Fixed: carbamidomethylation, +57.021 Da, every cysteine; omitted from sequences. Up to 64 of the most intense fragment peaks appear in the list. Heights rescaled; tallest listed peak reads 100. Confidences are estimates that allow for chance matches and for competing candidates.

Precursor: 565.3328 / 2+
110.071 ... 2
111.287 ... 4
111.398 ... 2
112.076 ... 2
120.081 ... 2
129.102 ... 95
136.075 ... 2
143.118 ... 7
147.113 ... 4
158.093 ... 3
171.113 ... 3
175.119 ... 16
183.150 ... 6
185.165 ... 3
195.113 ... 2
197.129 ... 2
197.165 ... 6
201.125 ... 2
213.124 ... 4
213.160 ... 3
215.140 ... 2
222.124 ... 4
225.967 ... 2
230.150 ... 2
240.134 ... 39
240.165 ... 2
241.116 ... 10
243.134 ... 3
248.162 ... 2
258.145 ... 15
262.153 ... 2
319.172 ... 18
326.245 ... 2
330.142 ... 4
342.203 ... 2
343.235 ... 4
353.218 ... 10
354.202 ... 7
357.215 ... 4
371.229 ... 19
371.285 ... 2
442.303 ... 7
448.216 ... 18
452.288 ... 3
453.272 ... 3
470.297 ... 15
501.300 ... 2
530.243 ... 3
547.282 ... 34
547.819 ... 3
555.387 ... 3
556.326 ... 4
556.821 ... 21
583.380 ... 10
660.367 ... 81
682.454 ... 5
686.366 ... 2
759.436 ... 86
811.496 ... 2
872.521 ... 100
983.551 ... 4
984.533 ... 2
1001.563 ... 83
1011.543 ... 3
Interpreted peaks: y1 (175.119), y2 (262.153), y3 (319.172), y4 (448.216), y5 (547.282), y6 (660.367), y7 (759.436), y8 (872.521), y9 (1001.563), b2 (258.145), b3 (371.229), b4 (470.297), b5 (583.380), b6 (682.454), b7 (811.496), y1-NH3 (158.093), y9-H2O (983.551), y9-NH3 (984.533), b2-H2O (240.134), b2-NH3 (241.116), b3-H2O (353.218), b3-NH3 (354.202), b4-H2O (452.288), b4-NH3 (453.272), a2 (230.150), a3 (343.235), a4 (442.303), a5 (555.387), precursor-H2O++ (556.326), precursor-NH3++ (556.821), internal IV-CO (185.165), internal IV (213.160), internal EI-CO (215.140), internal EI (243.134), internal IVL (326.245), internal EIV (342.203)
What it could be:
1. KEIVLVEGSR, probability 0.99
PTMs: none; Formula: C49H88N14O16; Calculated monoisotopic mass: 1128.6503 Da; Precursor mass error: +0.7 ppm; Bonds covered: 9 of 9; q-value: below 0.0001; Measured neutral mass: 1128.651 Da

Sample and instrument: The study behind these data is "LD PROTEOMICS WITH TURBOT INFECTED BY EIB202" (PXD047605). This one is from Scophthalmus maximus. Sample conditions: material: liver lipid droplets; time: 48 hours post-injection; treatment: PBS injection (control). Digestion of the proteins employed trypsin. Instrument: Q Exactive HF, HCD.